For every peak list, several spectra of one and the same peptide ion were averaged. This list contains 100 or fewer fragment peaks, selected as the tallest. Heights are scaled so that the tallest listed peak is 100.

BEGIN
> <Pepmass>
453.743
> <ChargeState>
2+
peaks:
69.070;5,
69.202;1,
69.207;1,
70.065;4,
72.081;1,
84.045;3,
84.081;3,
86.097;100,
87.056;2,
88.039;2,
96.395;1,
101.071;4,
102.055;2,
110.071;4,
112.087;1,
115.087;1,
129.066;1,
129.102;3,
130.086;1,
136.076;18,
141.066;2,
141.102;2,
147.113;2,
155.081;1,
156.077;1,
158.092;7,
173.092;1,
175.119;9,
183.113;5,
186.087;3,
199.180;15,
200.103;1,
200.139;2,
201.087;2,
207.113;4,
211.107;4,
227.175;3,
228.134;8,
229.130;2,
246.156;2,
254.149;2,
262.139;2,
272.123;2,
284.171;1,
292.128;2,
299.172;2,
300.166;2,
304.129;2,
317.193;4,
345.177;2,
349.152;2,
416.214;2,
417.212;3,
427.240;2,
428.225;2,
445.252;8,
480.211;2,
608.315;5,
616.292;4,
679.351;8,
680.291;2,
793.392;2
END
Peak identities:
  175.12 y1 +R
  246.16 y2 +A
  317.19 y3 +A
  445.25 y4 +Q
  608.32 y5 +Y
  679.35 y6 +A
  793.39 y7 +N
  228.13 b2 +IN
  299.17 b3 +A
  158.09 y1-NH3
  229.13 y2-NH3
  300.17 y3-NH3
  427.24 y4-H2O
  428.23 y4-NH3
  211.11 b2-NH3
  200.14 a2
  186.09 int(NA)
  200.10 int(QA)
  292.13 int(YQ)
  349.15 int(NAY)
  84.05 imm(Q-NH3)
  86.10 imm(L/I)
  87.06 imm(N)
  101.07 imm(Q)
  112.09 imm(R-NH3)
  136.08 imm(Y)
Likeliest peptide: INAYQAAR (confidence 0.99)
Mods: none | Molecular formula: C39H63N13O12 | Share of listed intensity explained: 68% | Residues whose order the peaks leave open: none

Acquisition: Species sampled: Escherichia coli. Frag. method: HCD.